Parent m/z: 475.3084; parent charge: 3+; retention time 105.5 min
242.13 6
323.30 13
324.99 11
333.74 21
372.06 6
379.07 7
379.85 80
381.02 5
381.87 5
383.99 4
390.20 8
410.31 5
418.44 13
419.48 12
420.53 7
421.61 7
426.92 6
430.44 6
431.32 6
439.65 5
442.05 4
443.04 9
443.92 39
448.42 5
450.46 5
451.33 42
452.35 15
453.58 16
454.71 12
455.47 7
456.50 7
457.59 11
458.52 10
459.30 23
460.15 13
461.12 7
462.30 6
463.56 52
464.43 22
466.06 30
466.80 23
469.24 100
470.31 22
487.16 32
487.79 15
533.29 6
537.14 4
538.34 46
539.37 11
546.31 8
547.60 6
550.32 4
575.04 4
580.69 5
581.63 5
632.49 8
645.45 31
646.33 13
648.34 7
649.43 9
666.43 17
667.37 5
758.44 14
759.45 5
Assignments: y1 (451.33) | y2 (538.34) | y3 (666.43) | y3^2 (333.74) | b1 (418.44) | b2 (546.31) | b3 (645.45) | b4 (758.44) | b4^2 (379.85) | b5^2 (443.92) | b6^2 (487.16) | y3-NH3 (649.43) | p-H2O^3 (469.24) | y1+i (452.35) | y2+i (539.37) | b3+i (646.33) | y3+i (667.37) | b4+i (759.45)
Sequence: [+304.2071]-IQVLQSK[+304.2071]
Posterior probability: 98%
Could also be: none close
Calculated mass: 1422.9055 Da | Precursor mass error: -1.5 ppm | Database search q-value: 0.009 | Precursor neutral mass: 1422.903 Da | Residues the ladder does not order: none

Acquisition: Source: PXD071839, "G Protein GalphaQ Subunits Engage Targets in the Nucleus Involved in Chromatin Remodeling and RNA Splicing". The analysed material came from Homo sapiens. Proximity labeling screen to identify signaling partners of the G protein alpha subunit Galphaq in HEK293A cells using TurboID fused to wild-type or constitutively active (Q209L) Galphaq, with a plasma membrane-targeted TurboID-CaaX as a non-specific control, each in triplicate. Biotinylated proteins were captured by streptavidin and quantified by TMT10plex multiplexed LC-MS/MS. Recorded for this sample: strain: HEK293A; material: cells; extract: streptavidin pulldown of biotinylated proteins; multiplexed conditions: Galphaq(Q209L)-TurboID, Galphaq(wild type)-TurboID, TurboID-CaaX control. The enzyme used for digestion was trypsin. Recorded with CID fragmentation (instrument: Orbitrap Fusion). Fragment masses are of low resolution, good to about 0.5 m/z.